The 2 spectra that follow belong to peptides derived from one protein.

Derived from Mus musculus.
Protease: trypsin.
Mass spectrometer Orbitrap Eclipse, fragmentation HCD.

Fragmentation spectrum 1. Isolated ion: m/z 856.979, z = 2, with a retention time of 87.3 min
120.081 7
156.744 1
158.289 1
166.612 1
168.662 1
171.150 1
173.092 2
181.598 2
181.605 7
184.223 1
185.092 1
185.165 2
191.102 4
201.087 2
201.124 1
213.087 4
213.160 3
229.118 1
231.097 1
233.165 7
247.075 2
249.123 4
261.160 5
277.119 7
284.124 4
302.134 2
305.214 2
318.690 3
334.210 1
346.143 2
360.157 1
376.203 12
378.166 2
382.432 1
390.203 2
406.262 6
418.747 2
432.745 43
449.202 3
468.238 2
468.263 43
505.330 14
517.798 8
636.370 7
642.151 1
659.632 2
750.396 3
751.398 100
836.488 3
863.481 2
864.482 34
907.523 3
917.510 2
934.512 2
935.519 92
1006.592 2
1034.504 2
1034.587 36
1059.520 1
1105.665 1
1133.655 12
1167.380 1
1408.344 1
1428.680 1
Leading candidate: (+304.21)-TVMDLAVVLFETA
Match confidence: almost certain
Runners-up: -
Fragment ions: 191.102: y2; 406.262: b1; 505.330: b2; 636.370: b3; 751.398: b4; 864.482: b5; 935.519: b6; 1034.587: b7; 1133.655: b8; 173.092: y2-H2O; 302.134: y3-H2O; 449.202: y4-H2O; 917.510: b6-H2O; 836.488: a5; 907.523: a6; 1006.592: a7; 1105.665: a8; 185.165: internal VL-CO; 201.124: internal DL-CO; 213.087: internal ET-H2O; 213.160: internal VL; 229.118: internal DL; 231.097: internal ET; 233.165: internal LF-CO; 247.075: internal MD; 249.123: internal FE-CO; 261.160: internal LF; 277.119: internal FE; 346.143: internal VMD; 360.157: internal MDL; 378.166: internal FET; 390.203: internal LFE; 120.081: imm. F; 305.214: intact tag

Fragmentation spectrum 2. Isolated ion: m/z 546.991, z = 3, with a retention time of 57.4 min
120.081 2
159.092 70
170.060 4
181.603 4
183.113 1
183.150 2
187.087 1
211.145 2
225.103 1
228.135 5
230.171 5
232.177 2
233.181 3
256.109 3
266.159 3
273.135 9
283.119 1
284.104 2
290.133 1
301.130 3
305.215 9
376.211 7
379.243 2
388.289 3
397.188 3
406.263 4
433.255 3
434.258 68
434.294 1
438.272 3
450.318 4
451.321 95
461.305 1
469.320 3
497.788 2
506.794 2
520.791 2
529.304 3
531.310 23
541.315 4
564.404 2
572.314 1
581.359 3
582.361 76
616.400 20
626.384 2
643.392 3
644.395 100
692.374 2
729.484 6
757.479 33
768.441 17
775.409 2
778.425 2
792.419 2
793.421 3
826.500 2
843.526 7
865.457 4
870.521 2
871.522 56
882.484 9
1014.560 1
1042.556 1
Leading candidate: (+304.21)-EPLLNWMK(+304.21)
Match confidence: almost certain
Runners-up: -
Fragment ions: 451.321: y1; 582.361: y2; 768.441: y3; 882.484: y4; 434.258: b1; 531.310: b2; 644.395: b3; 757.479: b4; 871.522: b5; 434.294: y1-NH3; 376.211: y3-NH3²⁺; 865.457: y4-NH3; 626.384: b3-H2O; 406.263: a1; 616.400: a3; 729.484: a4; 843.526: a5; 541.315: parent-NH3³⁺; 183.150: internal PL-CO; 211.145: internal PL; 228.135: internal LN; 273.135: internal NW-CO; 301.130: internal NW; 438.272: internal PLLN; 159.092: imm. W; 305.215: intact tag

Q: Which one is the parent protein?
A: Endoplasmin (Hsp90b1, P08113).

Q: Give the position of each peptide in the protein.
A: EPLLNWMK (616-623), TVMDLAVVLFETA (709-721).

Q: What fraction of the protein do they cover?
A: 3% of the sequence (21 out of 802 residues).